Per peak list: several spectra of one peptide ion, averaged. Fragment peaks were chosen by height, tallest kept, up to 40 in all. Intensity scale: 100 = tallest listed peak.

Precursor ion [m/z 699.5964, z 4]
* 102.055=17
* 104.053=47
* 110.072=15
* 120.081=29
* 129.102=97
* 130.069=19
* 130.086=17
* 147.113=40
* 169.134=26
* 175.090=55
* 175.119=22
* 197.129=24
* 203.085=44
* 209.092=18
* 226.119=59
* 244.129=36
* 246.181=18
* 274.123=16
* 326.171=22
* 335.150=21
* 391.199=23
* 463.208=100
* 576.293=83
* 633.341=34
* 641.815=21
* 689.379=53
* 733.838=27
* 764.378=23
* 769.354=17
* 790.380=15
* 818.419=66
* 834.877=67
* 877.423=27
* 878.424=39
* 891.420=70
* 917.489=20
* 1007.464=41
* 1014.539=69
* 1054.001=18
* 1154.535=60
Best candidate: MAAEEIKELC[Carbamidomethyl]QNHNIPVELIQC[Carbamidomethyl]R 99%
Formula: C117H195N35O38S3; Source protein: PTS system galactitol-specific EIIB component (gatB, P37188); Location: 18-40; Organism: Escherichia coli
Annotated peaks: y1 at 175.119 | y2 at 335.150 | y3 at 463.208 | y4 at 576.293 | y5 at 689.379 | y6 at 818.419 | y7 at 917.489 | y8 at 1014.539 | b2 at 203.085 | b3 at 274.123 | b14 2+ at 834.877 | b15 2+ at 891.420 | b18 2+ at 1054.001 | a2 at 175.090 | int PV-CO at 169.134 | int PV at 197.129 | int PVE at 326.171 | Imm-E at 102.055 | Imm-M at 104.053 | Imm-H at 110.072

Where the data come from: The sample analysed here came from Escherichia coli. The fragmentation method was HCD.